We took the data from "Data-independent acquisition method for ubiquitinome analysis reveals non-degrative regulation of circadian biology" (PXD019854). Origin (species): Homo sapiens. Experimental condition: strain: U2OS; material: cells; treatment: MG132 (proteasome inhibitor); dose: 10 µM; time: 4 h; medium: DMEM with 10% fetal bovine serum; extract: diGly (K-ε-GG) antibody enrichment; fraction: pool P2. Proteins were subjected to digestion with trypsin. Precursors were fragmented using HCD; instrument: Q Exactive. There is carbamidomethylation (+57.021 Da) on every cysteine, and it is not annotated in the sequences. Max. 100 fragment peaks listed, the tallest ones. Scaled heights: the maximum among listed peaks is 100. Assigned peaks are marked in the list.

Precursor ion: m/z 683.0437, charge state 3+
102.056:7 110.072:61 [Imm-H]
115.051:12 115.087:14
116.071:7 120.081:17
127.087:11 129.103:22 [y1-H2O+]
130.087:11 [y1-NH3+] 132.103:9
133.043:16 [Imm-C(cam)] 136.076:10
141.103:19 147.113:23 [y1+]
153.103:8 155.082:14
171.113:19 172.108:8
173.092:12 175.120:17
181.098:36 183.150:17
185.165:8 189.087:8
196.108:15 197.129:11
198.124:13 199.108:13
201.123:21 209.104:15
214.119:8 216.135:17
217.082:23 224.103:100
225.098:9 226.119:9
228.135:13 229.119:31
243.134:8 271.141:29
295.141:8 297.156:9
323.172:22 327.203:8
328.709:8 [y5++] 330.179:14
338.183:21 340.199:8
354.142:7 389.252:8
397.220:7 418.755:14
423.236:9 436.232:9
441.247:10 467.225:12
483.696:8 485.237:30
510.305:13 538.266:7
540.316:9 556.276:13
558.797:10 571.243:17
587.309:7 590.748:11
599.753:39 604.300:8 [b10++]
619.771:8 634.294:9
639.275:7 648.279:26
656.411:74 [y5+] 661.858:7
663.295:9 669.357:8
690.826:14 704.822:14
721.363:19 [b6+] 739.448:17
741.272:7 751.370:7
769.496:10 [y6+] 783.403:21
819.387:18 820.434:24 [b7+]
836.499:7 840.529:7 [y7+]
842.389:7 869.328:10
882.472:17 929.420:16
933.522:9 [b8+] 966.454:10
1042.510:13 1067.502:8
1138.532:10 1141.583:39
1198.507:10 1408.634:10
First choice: IQDHQVVINCAIPK(gg)GLK
Chance of being right: 90%
Lower-ranked matches: nothing close
Elemental formula: C89H151N27O26S; Mass error: +2.4 ppm; Intensity explained: 19%; Backbone bonds with an ion: 7 of 16; Precursor neutral mass: 2046.109 Da; Order taken from the database: I1-V6, N9-C10, P13-L16